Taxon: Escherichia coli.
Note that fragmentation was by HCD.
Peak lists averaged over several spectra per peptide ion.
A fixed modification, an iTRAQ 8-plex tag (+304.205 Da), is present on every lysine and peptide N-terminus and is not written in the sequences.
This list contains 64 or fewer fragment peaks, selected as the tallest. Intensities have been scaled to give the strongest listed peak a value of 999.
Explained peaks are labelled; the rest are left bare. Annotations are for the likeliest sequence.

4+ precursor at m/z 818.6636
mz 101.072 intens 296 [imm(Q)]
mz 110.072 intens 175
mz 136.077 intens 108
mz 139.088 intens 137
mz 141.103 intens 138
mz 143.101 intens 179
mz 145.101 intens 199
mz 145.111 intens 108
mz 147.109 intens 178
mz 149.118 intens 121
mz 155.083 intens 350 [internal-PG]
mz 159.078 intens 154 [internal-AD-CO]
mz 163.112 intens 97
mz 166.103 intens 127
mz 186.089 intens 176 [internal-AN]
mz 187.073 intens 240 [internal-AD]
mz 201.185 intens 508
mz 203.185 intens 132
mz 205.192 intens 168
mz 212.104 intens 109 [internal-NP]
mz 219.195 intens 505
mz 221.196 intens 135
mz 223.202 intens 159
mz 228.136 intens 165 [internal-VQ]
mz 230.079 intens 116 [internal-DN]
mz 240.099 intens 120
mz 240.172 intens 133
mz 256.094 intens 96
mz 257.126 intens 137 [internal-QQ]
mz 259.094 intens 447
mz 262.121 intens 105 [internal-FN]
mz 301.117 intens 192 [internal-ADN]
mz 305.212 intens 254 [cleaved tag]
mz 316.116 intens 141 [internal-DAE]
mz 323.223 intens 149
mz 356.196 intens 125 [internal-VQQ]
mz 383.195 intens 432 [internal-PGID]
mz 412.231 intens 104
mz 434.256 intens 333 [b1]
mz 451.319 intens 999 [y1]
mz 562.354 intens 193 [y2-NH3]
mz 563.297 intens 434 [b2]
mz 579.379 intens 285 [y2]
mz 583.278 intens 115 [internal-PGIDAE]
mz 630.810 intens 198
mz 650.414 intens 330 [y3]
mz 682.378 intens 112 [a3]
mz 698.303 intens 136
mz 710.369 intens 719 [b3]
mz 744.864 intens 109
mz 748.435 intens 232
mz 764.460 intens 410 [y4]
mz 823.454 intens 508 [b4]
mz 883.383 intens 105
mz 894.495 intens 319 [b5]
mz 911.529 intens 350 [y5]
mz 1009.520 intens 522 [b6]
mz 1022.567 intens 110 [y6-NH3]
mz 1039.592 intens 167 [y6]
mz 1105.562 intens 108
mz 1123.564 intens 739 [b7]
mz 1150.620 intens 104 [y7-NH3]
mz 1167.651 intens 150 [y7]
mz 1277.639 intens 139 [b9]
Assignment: EEFLADNPGIDAEDANVQQFNAQK (99%)
Chemical formula: C128[13C]14H219N37[15N]2O49 | Calculated mass: 3270.6254 Da | Backbone bonds with an ion: 15 of 23 | Protein match: Acidic protein MsyB (msyB, P25738) | Residues: 16-39 | Species: Escherichia coli | Residues whose order the peaks leave open: P8-G9, I10-V17